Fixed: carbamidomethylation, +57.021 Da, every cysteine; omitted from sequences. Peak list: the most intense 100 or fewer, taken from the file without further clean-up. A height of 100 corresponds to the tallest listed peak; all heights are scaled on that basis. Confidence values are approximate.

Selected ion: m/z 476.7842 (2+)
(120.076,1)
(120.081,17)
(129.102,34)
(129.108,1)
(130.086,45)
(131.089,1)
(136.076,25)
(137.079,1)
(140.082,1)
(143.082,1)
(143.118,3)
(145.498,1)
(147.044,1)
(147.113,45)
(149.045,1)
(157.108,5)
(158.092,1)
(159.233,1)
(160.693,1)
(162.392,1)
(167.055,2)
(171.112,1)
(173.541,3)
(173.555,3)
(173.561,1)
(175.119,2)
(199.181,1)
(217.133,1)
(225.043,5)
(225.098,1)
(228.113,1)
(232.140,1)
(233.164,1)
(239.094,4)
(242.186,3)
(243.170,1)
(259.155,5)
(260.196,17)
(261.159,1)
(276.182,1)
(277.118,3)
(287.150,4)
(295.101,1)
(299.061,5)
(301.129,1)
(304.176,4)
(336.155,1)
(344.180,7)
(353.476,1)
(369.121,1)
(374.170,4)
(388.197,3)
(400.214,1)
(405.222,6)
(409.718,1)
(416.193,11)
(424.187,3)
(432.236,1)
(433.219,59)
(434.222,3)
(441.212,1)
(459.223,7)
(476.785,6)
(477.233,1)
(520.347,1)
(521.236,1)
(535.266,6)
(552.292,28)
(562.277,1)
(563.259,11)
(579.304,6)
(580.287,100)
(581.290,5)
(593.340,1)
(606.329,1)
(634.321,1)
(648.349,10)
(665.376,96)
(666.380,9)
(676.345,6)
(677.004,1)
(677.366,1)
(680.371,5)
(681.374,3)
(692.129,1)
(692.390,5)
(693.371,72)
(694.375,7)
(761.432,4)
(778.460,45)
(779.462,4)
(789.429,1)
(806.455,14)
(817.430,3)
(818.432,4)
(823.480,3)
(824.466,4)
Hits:
* RFEFLLK [0.99]
Modified residues: none; Chemical formula: C47H73N11O10; Matched intensity: 80%; Protein match: SWI/SNF-related matrix-associated actin-dependent regulator of chromatin subfamily A member 1 (SMARCA1, P28370); Position in protein: 94-100; Order not fixed by the main ion series: R1-F2
Marked peaks: 580.287: b4, 665.376: a5, 693.371: b5, 433.219: b3, 147.113: y1, 778.460: a6, 130.086: y1-NH3, 129.102: y1-H2O, 552.292: a4, 120.081: F immonium, 260.196: y2, 806.455: b6, 416.193: b3-NH3, 563.259: b4-NH3, 666.380: a5 13C, 694.375: b5 13C, 405.222: a3, 676.345: b5-NH3, 476.785: p++, 581.290: b4 13C, 779.462: a6 13C, 287.150: b2-NH3, 304.176: b2, 242.186: y2-H2O, 277.118: FE internal, 424.187: FEF internal, 434.222: b3 13C, 276.182: a2, 789.429: b6-NH3, 562.277: b4-H2O, 233.164: FL-CO internal, 261.159: FL internal, 520.347: y4, 243.170: y2-NH3, 131.089: y1-NH3 13C

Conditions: The protein sample was treated with trypsin for digestion. Spectra were acquired on Orbitrap Fusion.